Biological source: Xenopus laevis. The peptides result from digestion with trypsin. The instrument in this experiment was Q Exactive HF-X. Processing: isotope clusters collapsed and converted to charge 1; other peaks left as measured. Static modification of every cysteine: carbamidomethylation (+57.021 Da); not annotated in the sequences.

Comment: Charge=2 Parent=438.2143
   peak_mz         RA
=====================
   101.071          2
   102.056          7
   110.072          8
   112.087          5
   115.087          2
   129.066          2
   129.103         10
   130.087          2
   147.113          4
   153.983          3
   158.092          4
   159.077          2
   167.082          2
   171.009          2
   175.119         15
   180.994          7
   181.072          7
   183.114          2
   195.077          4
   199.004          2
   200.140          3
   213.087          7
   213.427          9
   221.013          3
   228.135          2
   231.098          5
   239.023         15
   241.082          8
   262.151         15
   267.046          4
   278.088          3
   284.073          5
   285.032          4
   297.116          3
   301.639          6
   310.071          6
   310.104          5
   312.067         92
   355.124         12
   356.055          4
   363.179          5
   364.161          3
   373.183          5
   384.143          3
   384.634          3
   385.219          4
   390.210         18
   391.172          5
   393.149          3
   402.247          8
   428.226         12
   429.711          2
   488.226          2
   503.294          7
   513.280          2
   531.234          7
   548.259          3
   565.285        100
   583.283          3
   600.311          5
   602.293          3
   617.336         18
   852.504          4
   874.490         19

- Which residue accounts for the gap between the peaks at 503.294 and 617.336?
  Difference 114.042, in line with asparagine (N) (residue mass 114.043).

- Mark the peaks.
    175.12 y1
  262.15 y2
  390.21 y3
  503.29 y4
  617.34 y5
  158.09 y1-NH3
  373.18 y3-NH3
  600.31 y5-NH3
  241.08 b2-H2O
  355.12 b3-H2O
  102.06 a1
  231.10 a2
  101.07 immonium Q
  112.09 immonium R-NH3

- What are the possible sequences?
  EENLQSR
ID confidence: 0.99

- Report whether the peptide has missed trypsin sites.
  No, none.

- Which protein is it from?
  Golgi integral membrane protein 4 isoform X1 (LOC108696552, A0A1L8FM38), residues 437 to 443.

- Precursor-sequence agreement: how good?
  Against the calculated m/z of 438.2145, the error is -0.5 ppm.